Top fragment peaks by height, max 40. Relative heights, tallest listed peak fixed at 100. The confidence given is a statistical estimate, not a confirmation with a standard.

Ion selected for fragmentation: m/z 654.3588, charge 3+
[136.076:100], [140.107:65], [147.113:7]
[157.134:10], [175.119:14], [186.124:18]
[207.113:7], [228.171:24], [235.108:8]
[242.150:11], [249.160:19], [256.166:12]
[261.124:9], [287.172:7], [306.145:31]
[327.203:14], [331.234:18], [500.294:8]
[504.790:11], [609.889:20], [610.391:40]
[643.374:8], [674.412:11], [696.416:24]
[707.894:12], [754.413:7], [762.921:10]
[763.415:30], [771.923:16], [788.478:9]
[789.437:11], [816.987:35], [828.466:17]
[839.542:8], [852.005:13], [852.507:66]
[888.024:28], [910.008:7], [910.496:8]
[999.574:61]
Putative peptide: AAYLQETGKPLDETLK(prop)K (85%)
Formula: C88H145N21O29; Mass error: +1.5 ppm; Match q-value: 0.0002; From protein: Annexin A1 (ANXA1, P04083); Protein positions: 82-98; Organism: Homo sapiens; Residues whose order the peaks leave open: A1-Y3, T7-K9, P10-L11, E13-L15
Peak assignments:
m/z 147.113: y1 +K
m/z 331.234: y2 +K(prop)
m/z 674.412: y5 +ETL
m/z 789.437: y6 +D
m/z 999.574: y8 +PL
m/z 500.294: y8^2+
m/z 643.374: y11^2+ +TGK
m/z 707.894: y12^2+ +E
m/z 771.923: y13^2+ +Q
m/z 828.466: y14^2+ +L
m/z 306.145: b3 +AAY
m/z 762.921: y13-H2O^2+
m/z 763.415: y13-NH3^2+
m/z 186.124: GK internal
m/z 207.113: AY-CO internal
m/z 235.108: AY internal
m/z 242.150: LQ internal
m/z 287.172: TGK internal
m/z 136.076: immonium Y

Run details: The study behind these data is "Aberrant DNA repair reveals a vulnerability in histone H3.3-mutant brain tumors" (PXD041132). The origin of the sample is Homo sapiens. Recorded for this sample: strain: U2OS; material: cells (histone gel bands from total extract). The proteins had been digested by trypsin. These are HCD spectra acquired on Q Exactive HF.